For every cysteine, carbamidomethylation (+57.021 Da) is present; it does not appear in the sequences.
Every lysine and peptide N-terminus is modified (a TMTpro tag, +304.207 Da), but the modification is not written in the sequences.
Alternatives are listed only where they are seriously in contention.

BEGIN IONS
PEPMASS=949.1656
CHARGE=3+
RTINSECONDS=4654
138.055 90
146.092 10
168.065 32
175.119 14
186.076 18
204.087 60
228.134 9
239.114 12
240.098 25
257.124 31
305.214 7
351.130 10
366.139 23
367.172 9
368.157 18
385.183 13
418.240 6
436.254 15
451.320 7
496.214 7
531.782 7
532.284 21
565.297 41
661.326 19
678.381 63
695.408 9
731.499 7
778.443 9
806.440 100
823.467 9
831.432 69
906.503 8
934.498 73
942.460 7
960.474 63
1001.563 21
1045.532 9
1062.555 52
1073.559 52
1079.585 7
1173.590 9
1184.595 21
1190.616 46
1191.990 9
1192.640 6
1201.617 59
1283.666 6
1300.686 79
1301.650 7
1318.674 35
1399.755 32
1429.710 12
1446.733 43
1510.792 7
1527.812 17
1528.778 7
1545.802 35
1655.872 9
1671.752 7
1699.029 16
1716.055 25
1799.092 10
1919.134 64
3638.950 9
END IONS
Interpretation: MELQQQQQQVVQLEGLENATAR - 0.99
Chemical formula: C113[13C]7H202N34[15N]2O41S
Calculated mass: 2844.4724 Da
Mass error: +0.9 ppm
Matched intensity: 68%
Backbone bonds with an ion: 18 of 21
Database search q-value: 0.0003
Measured neutral mass: 2844.475 Da
What each peak is: 175.119: y1 +R, 418.240: y4 +ATA, 532.284: y5 +N, 661.326: y6 +E, 831.432: y8 +GL, 960.474: y9 +E, 1073.559: y10 +L, 1201.617: y11 +Q, 1300.686: y12 +V, 1399.755: y13 +V, 1527.812: y14 +Q, 1655.872: y15 +Q, 436.254: b1 +M, 565.297: b2 +E, 678.381: b3 +L, 806.440: b4 +Q, 934.498: b5 +Q, 1062.555: b6 +Q, 1190.616: b7 +Q, 1318.674: b8 +Q, 1446.733: b9 +Q, 1545.802: b10 +V, 942.460: y9-H2O, 1184.595: y11-NH3, 1283.666: y12-NH3, 1510.792: y14-NH3, 1045.532: b6-NH3, 1173.590: b7-NH3, 1301.650: b8-NH3, 1429.710: b9-NH3, 1528.778: b10-NH3, 778.443: a4, 906.503: a5, 228.134: int(QV), 257.124: int(QQ), 385.183: int(QQQ), 305.214: whole tag

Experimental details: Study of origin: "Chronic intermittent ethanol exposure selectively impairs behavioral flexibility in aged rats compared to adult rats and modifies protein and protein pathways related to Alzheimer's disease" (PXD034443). The sample was obtained from Rattus norvegicus. Peptides were generated by digestion with trypsin. Instrument of acquisition: Q Exactive HF.